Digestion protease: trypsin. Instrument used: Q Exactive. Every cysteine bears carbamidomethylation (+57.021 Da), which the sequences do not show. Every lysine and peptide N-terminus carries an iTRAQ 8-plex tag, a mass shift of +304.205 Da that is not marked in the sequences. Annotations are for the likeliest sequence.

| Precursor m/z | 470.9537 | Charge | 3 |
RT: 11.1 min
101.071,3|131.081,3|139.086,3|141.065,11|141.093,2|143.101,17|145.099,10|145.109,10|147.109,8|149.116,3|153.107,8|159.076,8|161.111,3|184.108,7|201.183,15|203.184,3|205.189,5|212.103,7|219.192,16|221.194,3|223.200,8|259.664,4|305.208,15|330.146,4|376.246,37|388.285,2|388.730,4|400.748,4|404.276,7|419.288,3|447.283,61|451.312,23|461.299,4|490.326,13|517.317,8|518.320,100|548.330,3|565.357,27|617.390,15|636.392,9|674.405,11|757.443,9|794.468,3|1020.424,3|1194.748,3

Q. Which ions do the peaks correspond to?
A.
  131.081 int(GT-28)
  141.065 int(GT-18)
  159.076 int(GT)
  305.208 intact tag
  376.246 b1
  388.730 y5-18(2+)
  419.288 a2
  447.283 b2
  451.312 y1
  490.326 a3
  518.320 b3
  548.330 y2-17
  565.357 y2
  617.390 b4
  636.392 y3
  674.405 b5
  757.443 b6-18
  794.468 y5

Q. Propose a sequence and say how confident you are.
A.
  AAAVGTANK [99%]

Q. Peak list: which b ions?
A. b1, b2, b3, b4 and b5.